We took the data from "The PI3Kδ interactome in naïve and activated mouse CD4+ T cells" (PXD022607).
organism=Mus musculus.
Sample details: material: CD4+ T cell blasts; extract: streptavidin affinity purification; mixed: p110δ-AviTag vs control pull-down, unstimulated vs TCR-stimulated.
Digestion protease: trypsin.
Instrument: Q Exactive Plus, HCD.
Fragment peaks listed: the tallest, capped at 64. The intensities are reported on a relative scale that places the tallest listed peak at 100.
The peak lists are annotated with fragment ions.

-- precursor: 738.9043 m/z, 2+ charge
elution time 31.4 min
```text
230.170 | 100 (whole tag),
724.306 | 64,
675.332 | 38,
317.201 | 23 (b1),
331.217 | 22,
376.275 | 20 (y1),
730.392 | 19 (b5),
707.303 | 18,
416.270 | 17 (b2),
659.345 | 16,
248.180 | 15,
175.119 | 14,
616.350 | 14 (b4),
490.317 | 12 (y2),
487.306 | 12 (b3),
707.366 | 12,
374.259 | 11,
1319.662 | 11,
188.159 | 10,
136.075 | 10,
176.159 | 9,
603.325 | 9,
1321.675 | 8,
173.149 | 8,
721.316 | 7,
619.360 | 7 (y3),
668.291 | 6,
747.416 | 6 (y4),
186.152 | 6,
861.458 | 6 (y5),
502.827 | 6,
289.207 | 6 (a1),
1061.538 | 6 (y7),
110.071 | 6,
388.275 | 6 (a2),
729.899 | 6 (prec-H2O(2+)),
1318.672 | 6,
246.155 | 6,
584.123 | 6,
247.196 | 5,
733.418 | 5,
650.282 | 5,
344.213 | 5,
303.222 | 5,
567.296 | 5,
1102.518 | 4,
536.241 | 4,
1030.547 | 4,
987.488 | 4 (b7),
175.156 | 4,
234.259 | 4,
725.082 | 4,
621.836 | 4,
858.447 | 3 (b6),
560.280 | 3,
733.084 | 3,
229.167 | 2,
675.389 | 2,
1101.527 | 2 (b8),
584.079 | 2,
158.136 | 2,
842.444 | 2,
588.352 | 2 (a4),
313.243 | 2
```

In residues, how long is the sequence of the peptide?
Length: 9 residues.

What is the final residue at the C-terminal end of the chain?
The residue is lysine (K).

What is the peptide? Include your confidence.
(tmt)-SVAENQENK(tmt)
Confidence: 99%
Not ruled out: none found

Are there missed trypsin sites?
It has none.

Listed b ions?
b1, b2, b3, b4, b5, b6, b7 and b8.